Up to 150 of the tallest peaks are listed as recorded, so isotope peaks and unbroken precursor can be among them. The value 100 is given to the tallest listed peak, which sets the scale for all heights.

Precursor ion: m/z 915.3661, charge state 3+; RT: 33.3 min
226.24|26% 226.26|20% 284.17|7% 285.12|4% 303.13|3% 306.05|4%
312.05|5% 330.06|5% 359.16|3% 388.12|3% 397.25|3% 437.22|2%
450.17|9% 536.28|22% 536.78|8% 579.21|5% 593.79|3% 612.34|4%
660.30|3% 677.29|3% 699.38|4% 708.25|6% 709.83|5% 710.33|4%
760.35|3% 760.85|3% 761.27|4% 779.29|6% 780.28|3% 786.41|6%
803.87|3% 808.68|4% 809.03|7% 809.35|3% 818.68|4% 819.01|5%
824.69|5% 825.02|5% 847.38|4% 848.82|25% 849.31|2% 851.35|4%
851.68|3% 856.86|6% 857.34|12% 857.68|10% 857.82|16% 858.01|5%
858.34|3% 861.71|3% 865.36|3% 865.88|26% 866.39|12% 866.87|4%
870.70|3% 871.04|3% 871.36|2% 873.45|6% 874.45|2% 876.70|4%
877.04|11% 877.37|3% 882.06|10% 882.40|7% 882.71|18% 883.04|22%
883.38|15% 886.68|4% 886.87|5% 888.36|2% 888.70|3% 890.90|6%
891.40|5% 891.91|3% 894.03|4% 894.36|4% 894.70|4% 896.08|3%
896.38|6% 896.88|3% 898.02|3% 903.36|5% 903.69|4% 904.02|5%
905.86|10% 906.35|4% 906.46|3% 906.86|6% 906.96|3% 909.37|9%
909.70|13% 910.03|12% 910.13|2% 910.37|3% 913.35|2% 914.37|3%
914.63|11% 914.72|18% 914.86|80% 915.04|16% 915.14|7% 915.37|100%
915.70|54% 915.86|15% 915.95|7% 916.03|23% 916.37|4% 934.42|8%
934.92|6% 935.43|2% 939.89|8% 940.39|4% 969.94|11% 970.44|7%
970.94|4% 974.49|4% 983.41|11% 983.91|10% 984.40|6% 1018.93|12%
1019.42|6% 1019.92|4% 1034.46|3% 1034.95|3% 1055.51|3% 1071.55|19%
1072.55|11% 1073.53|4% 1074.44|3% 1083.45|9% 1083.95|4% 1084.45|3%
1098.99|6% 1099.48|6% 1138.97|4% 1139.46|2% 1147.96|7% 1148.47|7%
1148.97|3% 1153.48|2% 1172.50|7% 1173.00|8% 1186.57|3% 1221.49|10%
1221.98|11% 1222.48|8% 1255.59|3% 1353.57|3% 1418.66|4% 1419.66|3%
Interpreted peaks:
y2 +HK 284.17
y3 +I 397.25
y5 +SQ 612.34
y6 +S 699.38
y7 +S 786.41
y8 +S 873.45
y8²⁺ 437.22
y9 +T 974.49
y10 +P 1071.55
y10²⁺ 536.28
y11 +D 1186.57
y11²⁺ 593.79
y12 +S(ph) 1353.57
y12²⁺ 677.29
y16²⁺ 896.38
y17²⁺ +S 939.89
y18²⁺ +S 983.41
y19²⁺ +A 1018.93
y20²⁺ +E 1083.45
y21²⁺ +E 1147.96
y22²⁺ +M(ox) 1221.49
y23³⁺ +Q 857.34
b3 +SSQ 303.13
b4 +M(ox) 450.17
b5 +E 579.21
b6 +E 708.25
b7 +A 779.29
y12-H3PO4 1255.59
y13-H3PO4 1418.66
y13-H3PO4²⁺ 709.83
y14-H3PO4²⁺ 760.35
y15-H3PO4²⁺ 803.87
y16-H3PO4²⁺ 847.38
y17-H3PO4²⁺ 890.90
y18-H3PO4²⁺ 934.42
y19-H3PO4²⁺ 969.94
y20-H3PO4²⁺ 1034.46
y20-H2O²⁺ 1074.44
y21-H3PO4²⁺ 1098.99
y21-H2O²⁺ 1138.97
y22-H3PO4²⁺ 1172.50
b3-H2O 285.12
b7-H2O 761.27
p-H3PO4³⁺ 882.71
p-CH4SO³⁺ 894.03
p-H2O³⁺ 909.37
p³⁺ 915.37
y10²⁺ M+1 536.78
y13-H3PO4²⁺ M+1 710.33
y14-H3PO4²⁺ M+1 760.85
b7 M+1 780.28
y23³⁺ M+1 857.68
y23³⁺ M+2 858.01
y8 M+1 874.45
p-H3PO4³⁺ M+1 883.04
p-H3PO4³⁺ M+2 883.38
y17-H3PO4²⁺ M+1 891.40
y17-H3PO4²⁺ M+2 891.91
p-CH4SO³⁺ M+1 894.36
p-CH4SO³⁺ M+2 894.70
y16²⁺ M+1 896.88
p-H2O³⁺ M+1 909.70
p-H2O³⁺ M+2 910.03
p-H2O³⁺ M+3 910.37
p³⁺ M+1 915.70
p³⁺ M+2 916.03
p³⁺ M+3 916.37
y18-H3PO4²⁺ M+1 934.92
y18-H3PO4²⁺ M+2 935.43
y17²⁺ M+1 940.39
y19-H3PO4²⁺ M+1 970.44
y19-H3PO4²⁺ M+2 970.94
y18²⁺ M+1 983.91
y18²⁺ M+2 984.40
y19²⁺ M+1 1019.42
y19²⁺ M+2 1019.92
y10 M+1 1072.55
y20²⁺ M+1 1083.95
y20²⁺ M+2 1084.45
y21-H3PO4²⁺ M+1 1099.48
y21²⁺ M+1 1148.47
y21²⁺ M+2 1148.97
y22-H3PO4²⁺ M+1 1173.00
y22²⁺ M+1 1221.98
y22²⁺ M+2 1222.48
y13-H3PO4 M+1 1419.66
Assignment: SSQM(ox)EEASSSSTYS(ph)DPTSSSSQIHK [near certain, 99%]
Modifications: oxidation on M4 and phosphorylation on S14; Chemical formula: C105H167N30O52PS; Monoisotopic mass: 2743.0804 Da; Bond coverage: 18 of 24; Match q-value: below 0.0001; Measured neutral mass: 2743.076 Da; Order not shown by the fragments: S10-Y13, S21-Q22, H24-K25

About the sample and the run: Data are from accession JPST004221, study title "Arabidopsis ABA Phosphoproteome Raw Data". Sample species: Arabidopsis thaliana. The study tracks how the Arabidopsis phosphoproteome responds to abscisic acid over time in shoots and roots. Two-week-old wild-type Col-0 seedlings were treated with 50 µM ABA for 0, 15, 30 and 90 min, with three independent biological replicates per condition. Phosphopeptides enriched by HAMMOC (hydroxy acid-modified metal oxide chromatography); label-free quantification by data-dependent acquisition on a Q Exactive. The sample: strain: Col-0; genotype: wild type; material: shoot; treatment: abscisic acid (ABA); dose: 50 µM; time: 90 min; extract: phosphopeptide enrichment (HAMMOC). The protease used was trypsin. Instrument = Q Exactive; fragmentation = HCD.